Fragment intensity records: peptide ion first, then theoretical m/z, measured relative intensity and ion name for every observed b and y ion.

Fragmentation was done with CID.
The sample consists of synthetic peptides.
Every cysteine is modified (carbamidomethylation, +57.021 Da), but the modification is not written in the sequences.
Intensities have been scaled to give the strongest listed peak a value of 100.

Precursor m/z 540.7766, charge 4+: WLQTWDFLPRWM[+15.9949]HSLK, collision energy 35
<pre>
162.1008 1 = y4³⁺
174.1181 1 = y3²⁺
211.1126 3 = y5³⁺
260.1969 4 = y2
273.1390 3 = y6³⁺
300.1707 12 = b2
316.1653 1 = y5²⁺
325.1727 1 = y7³⁺
347.2289 4 = y3
357.5237 8 = y8³⁺
395.2183 7 = y9³⁺
409.2049 3 = y6²⁺
428.2292 13 = b3
444.2411 18 = y10³⁺
482.5835 13 = y11³⁺
484.2878 8 = y4
487.2555 3 = y7²⁺
529.2769 24 = b4
535.7819 20 = y8²⁺
578.2925 18 = y13³⁺
592.3239 36 = y9²⁺
605.2925 3 = b13³⁺
620.9786 50 = y14³⁺
631.3232 2 = y5
634.3032 5 = b14³⁺
658.6733 10 = y15³⁺
665.8581 78 = y10²⁺
671.9979 5 = b15³⁺
672.3484 5 = b10²⁺
715.3562 4 = b5
723.3715 100 = y11²⁺
765.3881 1 = b11²⁺
816.4112 5 = y12²⁺
817.4025 6 = y6
830.3832 14 = b6
866.9351 3 = y13²⁺
907.4352 1 = b13²⁺
930.9644 1 = y14²⁺
973.5037 1 = y7
977.4516 16 = b7
1070.5564 1 = y8
</pre>

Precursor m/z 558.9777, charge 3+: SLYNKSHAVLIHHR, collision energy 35
<pre>
175.1190 9 = y1
201.1234 9 = b2
225.1220 8 = y3²⁺
281.6641 3 = y4²⁺
312.1779 12 = y2
338.2061 5 = y5²⁺
347.1819 2 = b6²⁺
364.1867 4 = b3
387.7403 5 = y6²⁺
415.7114 13 = b7²⁺
423.2589 9 = y7²⁺
449.2368 32 = y3
451.2299 30 = b8²⁺
478.2296 8 = b4
491.7883 24 = y8²⁺
500.7642 27 = b9²⁺
535.3043 32 = y9²⁺
562.3209 2 = y4
599.3518 5 = y10²⁺
606.3246 3 = b5
613.8482 10 = b11²⁺
656.3733 26 = y11²⁺
675.4049 36 = y5
682.3777 27 = b12²⁺
693.3566 6 = b6
737.9049 100 = y12²⁺
750.9072 14 = b13²⁺
774.4733 26 = y6
794.4470 4 = y13²⁺
830.4155 8 = b7
845.5104 6 = y7
901.4526 7 = b8
982.5693 1 = y8
1000.5211 3 = b9
1069.6013 1 = y9
1113.6051 1 = b10
1226.6892 2 = b11
</pre>

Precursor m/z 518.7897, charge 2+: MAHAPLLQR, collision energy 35
<pre>
175.1190 5 = y1
203.0849 1 = b2
206.0941 1 = b4²⁺
265.1765 1 = y4²⁺
303.1775 1 = y2
311.1625 1 = b6²⁺
340.1438 18 = b3
349.2214 1 = y6²⁺
411.1809 27 = b4
416.2616 2 = y3
417.7509 100 = y7²⁺
453.2694 6 = y8²⁺
508.2337 1 = b5
529.3456 1 = y4
621.3177 1 = b6
626.3984 73 = y5
697.4355 30 = y6
734.4018 2 = b7
834.4944 4 = y7
862.4604 6 = b8
905.5316 1 = y8
</pre>

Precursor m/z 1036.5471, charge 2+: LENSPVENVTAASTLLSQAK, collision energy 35
<pre>
346.2085 2 = y3
357.1768 2 = b3
433.2405 20 = y4
444.2089 5 = b4
495.2849 1 = y10²⁺
541.2617 1 = b5
546.3246 16 = y5
595.3430 1 = y12²⁺
640.3301 7 = b6
652.3644 1 = y13²⁺
659.4086 10 = y6
760.4564 18 = y7
766.4199 1 = y15²⁺
769.3727 7 = b7
814.9464 16 = y16²⁺
847.4883 55 = y8
858.4623 13 = y17²⁺
883.4156 5 = b8
915.4838 14 = y18²⁺
918.5255 60 = y9
980.0051 3 = y19²⁺
982.4840 25 = b9
989.5626 44 = y10
1083.5317 7 = b10
1090.6102 100 = y11
1154.5688 12 = b11
1189.6787 23 = y12
1225.6060 12 = b12
1303.7216 38 = y13
1312.6379 4 = b13
1413.6857 3 = b14
1432.7642 23 = y14
1526.7697 4 = b15
1531.8326 3 = y15
1628.8854 32 = y16
1639.8538 5 = b16
1715.9174 4 = y17
1726.8857 1 = b17
1829.9603 1 = y18
1854.9443 1 = b18
1925.9814 1 = b19
</pre>

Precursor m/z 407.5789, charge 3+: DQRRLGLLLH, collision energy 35
<pre>
156.0768 33 = y1
191.6261 1 = y3²⁺
244.0928 1 = b2
248.1681 1 = y4²⁺
269.1608 2 = y2
278.6512 2 = b4²⁺
333.2209 1 = y6²⁺
335.1932 1 = b5²⁺
363.7039 9 = b6²⁺
382.2449 2 = y3
400.1939 1 = b3
420.2459 3 = b7²⁺
476.7880 34 = b8²⁺
489.3220 2 = y8²⁺
495.3289 1 = y4
533.3300 100 = b9²⁺
552.3504 2 = y5
553.3513 1 = y9²⁺
556.2950 1 = b4
665.4344 1 = y6
669.3791 1 = b5
726.4006 1 = b6
839.4846 1 = b7
952.5687 1 = b8
</pre>

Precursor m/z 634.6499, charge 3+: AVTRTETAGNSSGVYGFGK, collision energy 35
<pre>
204.1343 6 = y2
272.1605 1 = b3
286.1474 1 = y5²⁺
335.6816 1 = y6²⁺
351.2027 5 = y3
364.1923 1 = y7²⁺
380.2034 1 = b7²⁺
408.2242 19 = y4
415.7220 4 = b8²⁺
428.2616 1 = b4
444.2327 5 = b9²⁺
451.2243 5 = y9²⁺
501.2542 10 = b10²⁺
508.2458 6 = y10²⁺
529.3093 2 = b5
536.7565 12 = y11²⁺
544.7702 40 = b11²⁺
571.2875 37 = y5
572.2751 15 = y12²⁺
588.2862 14 = b12²⁺
616.7969 20 = b13²⁺
622.7990 100 = y13²⁺
658.3519 13 = b6
666.3311 19 = b14²⁺
670.3559 9 = y6
687.3203 1 = y14²⁺
727.3774 35 = y7
737.8441 1 = y15²⁺
747.8628 13 = b15²⁺
759.3995 7 = b7
776.3735 6 = b16²⁺
814.4094 30 = y8
830.4366 12 = b8
849.9077 23 = b17²⁺
866.4185 10 = y17²⁺
878.4185 3 = b18²⁺
887.4581 9 = b9
901.4414 10 = y9
1001.5010 6 = b10
1015.4843 3 = y10
1072.5059 3 = y11
1088.5331 1 = b11
1143.5430 1 = y12
1175.5651 1 = b12
1232.5865 1 = b13
1244.5906 1 = y13
1331.6550 1 = b14
</pre>

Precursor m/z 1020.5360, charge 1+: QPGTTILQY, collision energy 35
<pre>
310.1397 6 = y2
384.1878 2 = b4
423.2238 17 = y3
485.2354 4 = b5
536.3079 20 = y4
598.3195 39 = b6
637.3555 8 = y5
711.4036 57 = b7
738.4033 4 = y6
795.4247 51 = y7
839.4622 100 = b8
892.4775 29 = y8
</pre>